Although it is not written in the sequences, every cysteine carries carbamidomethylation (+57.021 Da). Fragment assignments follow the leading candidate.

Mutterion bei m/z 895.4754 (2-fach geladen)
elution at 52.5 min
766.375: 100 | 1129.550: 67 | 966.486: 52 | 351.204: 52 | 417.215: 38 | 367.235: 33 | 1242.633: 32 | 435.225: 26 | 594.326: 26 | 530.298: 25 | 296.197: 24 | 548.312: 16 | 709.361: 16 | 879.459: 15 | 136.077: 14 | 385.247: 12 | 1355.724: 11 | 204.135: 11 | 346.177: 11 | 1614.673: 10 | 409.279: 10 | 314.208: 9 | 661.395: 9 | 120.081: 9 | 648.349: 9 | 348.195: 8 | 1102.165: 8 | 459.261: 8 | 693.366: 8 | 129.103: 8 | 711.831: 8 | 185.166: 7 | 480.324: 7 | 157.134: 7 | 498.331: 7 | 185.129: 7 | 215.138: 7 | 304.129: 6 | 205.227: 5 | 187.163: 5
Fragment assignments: y2 +GK = 204.135, y3 +F = 351.204, y6 +GSV = 594.326, y7 +N[Deamidated] = 709.361, y8 +G = 766.375, y9 +I = 879.459, y10 +S = 966.486, y11 +Y = 1129.550, y12 +L = 1242.633, y13 +L = 1355.724, b2 +IA = 185.129, b3 +Y = 348.195, b4 +S = 435.225, b5 +L = 548.312, b6 +L = 661.395, y1-H2O = 129.103, b4-H2O = 417.215, b5-H2O = 530.298, a2 = 157.134, internal SLL-H2O = 296.197, internal SLL = 314.208, F immonium = 120.081, Y immonium = 136.077
Best match: IAYSLLYSIGN[Deamidated]GSVFGK - 0.99
Modifications: deamidation on N11
Elemental formula: C84H128N18O25
Calculated monoisotopic mass: 1788.9298 Da
Mass error: +3.6 ppm
Protein's organism: Homo sapiens
Precursor neutral mass: 1788.936 Da
Order taken from the database: I1-A2, G12-V14, G16-K17

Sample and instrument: organism=Homo sapiens. Precursor fragmentation: HCD.